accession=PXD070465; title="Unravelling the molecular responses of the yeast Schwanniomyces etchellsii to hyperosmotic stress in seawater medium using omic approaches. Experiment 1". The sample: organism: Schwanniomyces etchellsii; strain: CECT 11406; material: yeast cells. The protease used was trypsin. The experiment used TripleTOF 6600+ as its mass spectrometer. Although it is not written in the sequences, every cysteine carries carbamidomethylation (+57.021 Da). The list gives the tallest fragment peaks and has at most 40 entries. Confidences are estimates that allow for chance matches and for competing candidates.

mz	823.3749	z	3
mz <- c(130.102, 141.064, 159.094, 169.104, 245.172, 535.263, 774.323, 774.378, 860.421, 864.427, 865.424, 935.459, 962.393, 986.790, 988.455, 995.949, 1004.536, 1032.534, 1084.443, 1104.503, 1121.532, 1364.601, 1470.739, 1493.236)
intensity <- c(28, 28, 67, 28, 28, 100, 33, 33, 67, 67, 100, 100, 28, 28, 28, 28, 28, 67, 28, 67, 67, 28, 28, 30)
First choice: NGEDLFNNSLNEWASELCSLR
Conf.: strong
Modified residues: only the fixed ones | Formula: C104H158N30O38S | Monoisotopic mass: 2467.1074 Da | Precursor error: -1.8 ppm | Bonds covered: 5 of 20 | Neutral mass: 2467.103 Da | Order taken from the database: N1-L10, N11-E12, S15-L17, C18-R21
Matched peaks:
- imm. W, 159.094
- y4, 535.263
- y7, 864.427
- y8, 935.459
- b10, 1104.503
- y9, 1121.532
- y11, 1364.601